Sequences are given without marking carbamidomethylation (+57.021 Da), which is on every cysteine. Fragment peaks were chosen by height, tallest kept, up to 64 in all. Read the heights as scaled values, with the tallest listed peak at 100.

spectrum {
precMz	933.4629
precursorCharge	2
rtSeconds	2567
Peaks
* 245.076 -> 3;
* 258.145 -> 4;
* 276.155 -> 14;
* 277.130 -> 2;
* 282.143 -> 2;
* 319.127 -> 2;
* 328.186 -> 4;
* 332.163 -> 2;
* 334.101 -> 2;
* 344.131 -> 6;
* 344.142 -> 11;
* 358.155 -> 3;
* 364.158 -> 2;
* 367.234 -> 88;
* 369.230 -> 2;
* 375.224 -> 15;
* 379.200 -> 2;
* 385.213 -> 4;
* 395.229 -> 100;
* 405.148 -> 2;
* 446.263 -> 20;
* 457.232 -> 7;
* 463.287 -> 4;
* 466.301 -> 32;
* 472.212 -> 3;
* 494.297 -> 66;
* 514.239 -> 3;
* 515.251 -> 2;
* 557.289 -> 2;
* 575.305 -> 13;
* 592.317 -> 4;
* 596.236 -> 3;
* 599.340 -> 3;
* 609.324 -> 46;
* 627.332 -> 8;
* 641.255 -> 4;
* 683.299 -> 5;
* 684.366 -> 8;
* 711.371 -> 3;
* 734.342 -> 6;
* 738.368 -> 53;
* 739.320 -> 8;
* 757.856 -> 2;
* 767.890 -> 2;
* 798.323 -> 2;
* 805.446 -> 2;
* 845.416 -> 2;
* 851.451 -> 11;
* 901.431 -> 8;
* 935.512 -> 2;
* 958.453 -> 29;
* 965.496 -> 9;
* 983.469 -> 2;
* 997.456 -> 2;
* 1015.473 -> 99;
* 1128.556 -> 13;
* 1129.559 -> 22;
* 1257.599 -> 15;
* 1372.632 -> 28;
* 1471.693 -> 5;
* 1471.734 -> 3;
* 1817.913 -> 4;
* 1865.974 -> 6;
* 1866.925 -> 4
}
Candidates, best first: {"[Gln->pyro-Glu]-QLGLVDELGGYYEAVEK": "confident"}
PTMs: cyclisation to pyroglutamate on the N-terminus | Elemental formula: C85H128N18O29 | Calculated monoisotopic mass: 1864.9095 Da | Mass error: +1.0 ppm | Bond coverage: 13 of 16 | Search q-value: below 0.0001 | Source protein: Signal peptide peptidase A (sppA, A0A0H3C8B4) | Protein positions: 498-514
Peak annotations:
* 245.076 = DE internal
* 258.145 = y2-H2O
* 276.155 = y2
* 282.143 = b3
* 328.186 = LVD internal
* 367.234 = a4
* 375.224 = y3
* 395.229 = b4
* 446.263 = y4
* 457.232 = LVDE internal
* 466.301 = a5
* 494.297 = b5
* 557.289 = y5-H2O
* 575.305 = y5
* 609.324 = b6
* 738.368 = b7
* 851.451 = b8
* 901.431 = y7
* 958.453 = y8
* 965.496 = b10
* 997.456 = y9-H2O
* 1015.473 = y9
* 1128.556 = b11
* 1257.599 = y11
* 1372.632 = y12
* 1471.693 = y13

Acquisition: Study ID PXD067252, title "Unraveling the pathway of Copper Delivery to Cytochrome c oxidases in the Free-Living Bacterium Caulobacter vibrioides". The analysed material came from Caulobacter vibrioides NA1000. Recorded for this sample: strain: NA1000; material: whole cells. Digestion enzyme: trypsin. What were the spectra measured on? timsTOF Pro.